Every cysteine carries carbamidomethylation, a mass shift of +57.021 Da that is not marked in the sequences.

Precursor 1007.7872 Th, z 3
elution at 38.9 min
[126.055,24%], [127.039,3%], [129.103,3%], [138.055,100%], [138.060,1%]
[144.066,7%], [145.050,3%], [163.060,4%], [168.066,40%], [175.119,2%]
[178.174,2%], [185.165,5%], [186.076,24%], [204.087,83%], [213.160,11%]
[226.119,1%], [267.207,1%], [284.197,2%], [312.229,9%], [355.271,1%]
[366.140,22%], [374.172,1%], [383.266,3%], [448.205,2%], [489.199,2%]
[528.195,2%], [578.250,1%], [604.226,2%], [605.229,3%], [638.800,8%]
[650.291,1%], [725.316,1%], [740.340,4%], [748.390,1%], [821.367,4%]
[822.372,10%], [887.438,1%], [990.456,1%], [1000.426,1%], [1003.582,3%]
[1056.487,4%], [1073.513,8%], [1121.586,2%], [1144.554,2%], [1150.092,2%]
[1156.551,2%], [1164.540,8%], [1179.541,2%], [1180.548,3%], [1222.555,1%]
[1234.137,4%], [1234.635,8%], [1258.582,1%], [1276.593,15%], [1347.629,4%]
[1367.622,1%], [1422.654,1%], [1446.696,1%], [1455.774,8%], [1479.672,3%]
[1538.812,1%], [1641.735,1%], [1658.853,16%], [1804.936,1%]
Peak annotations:
1073.513	y10
1144.554	y11
213.160	b2
312.229	b3
383.266	b4
129.103	y1-H2O
1056.487	y10-NH3
185.165	a2
355.271	a4
138.055	HexNAc fragment oxonium
144.066	HexNAc fragment oxonium
168.066	HexNAc-2H2O oxonium
186.076	HexNAc-H2O oxonium
204.087	HexNAc oxonium
366.140	HexHexNAc oxonium
528.195	Hex2HexNAc oxonium
1455.774	Y0
1658.853	Y1
284.197	internal LVA
Candidates, best first:
* VLVAPPSEEANTTK with an N-glycan of about 1566 Da, composition not settled - probable
Neutral mass: 3020.340 Da

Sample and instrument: The sample: organism: Mus musculus; material: brain; treatment: sialidase. Cleaved with trypsin. Acquisition details: instrument Orbitrap Fusion Lumos, fragmentation HCD.